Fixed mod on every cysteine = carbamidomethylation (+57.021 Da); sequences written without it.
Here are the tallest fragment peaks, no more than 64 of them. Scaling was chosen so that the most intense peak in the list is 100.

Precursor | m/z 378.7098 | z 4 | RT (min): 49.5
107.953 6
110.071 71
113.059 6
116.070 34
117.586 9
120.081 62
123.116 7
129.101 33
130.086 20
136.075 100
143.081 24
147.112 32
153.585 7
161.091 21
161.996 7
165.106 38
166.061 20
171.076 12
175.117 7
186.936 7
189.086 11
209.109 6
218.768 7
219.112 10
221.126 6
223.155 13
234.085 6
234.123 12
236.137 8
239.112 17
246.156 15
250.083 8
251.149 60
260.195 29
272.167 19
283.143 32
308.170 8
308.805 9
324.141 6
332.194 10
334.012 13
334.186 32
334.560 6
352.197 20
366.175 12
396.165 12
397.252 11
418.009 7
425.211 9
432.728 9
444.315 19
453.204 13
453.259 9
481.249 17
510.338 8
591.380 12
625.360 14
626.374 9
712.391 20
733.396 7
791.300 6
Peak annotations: 147.112 (y1) | 260.195 (y2) | 397.252 (y3) | 510.338 (y4) | 625.360 (y5) | 712.391 (y6) | 251.149 (b2) | 352.197 (b3) | 129.101 (y1-H2O) | 130.086 (y1-NH3) | 334.186 (b3-H2O) | 481.249 (b4-H2O) | 223.155 (a2) | 366.175 (internal-DIH) | 453.204 (internal-SDIH) | 110.071 (imm. H) | 120.081 (imm. F)
Peptide candidates:
1. IHTFLSTSDIHLK | 99%
Mods: none
Theoretical neutral mass: 1510.8144 Da
Precursor mass error: -2.8 ppm
Intensity explained: 43%
Source protein: 2-isopropylmalate synthase (leuA, A0A0K2G8K3)
Location: 96-108
Order not shown by the fragments: I1-H2, F4-T7

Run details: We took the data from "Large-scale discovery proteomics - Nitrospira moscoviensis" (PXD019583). Organism(s): Nitrospira moscoviensis. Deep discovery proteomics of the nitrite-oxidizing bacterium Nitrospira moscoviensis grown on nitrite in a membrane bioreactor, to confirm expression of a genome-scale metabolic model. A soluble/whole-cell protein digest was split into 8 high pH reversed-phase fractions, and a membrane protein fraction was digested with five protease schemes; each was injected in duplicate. Experimental condition: run type: fraction series; strain: M-1; genome: NZ_CP011801.1; material: cells; medium: NOB mineral salts medium with nitrite; setting: membrane bioreactor, steady state; extract: soluble protein fraction, high pH reversed-phase fractionated; fraction: high pH fraction 6. The sample was digested using trypsin. The instrument used was Q Exactive.